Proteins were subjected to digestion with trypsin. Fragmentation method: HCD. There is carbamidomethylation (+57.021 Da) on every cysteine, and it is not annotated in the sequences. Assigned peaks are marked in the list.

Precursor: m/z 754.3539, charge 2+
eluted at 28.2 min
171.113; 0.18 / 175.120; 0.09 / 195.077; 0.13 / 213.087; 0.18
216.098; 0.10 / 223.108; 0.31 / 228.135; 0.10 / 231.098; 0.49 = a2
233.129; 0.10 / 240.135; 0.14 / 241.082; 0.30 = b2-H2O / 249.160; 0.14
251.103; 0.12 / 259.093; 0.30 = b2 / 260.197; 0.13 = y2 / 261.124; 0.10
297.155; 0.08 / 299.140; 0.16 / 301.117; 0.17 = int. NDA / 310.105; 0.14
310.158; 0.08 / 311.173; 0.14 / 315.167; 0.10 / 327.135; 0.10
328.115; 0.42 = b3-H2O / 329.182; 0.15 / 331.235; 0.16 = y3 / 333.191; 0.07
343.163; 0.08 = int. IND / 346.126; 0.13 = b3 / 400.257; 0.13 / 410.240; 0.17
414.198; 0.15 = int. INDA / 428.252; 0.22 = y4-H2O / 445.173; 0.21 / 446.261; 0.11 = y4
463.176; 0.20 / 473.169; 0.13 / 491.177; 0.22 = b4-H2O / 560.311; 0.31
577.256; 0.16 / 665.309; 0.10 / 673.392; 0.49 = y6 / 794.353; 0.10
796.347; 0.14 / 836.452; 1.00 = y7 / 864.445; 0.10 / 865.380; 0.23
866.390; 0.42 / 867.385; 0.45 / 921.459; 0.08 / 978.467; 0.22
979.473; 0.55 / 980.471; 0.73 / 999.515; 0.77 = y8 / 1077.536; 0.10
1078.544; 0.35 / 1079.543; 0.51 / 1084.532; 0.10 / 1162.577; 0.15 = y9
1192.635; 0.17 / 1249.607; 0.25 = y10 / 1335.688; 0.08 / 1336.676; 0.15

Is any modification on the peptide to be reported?
No modifications to list.

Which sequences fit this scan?
EESYYYINDAIK, high, 99%
Probable second peptide in the scan: VAGSLVIAENMSGTR, charge 2, m/z 752.90; its peaks: b2 171.11, y1 175.12, b3 228.14, b4 315.17, y3 333.19, y6 665.31, y8 865.38, y9 978.47, y10 1077.54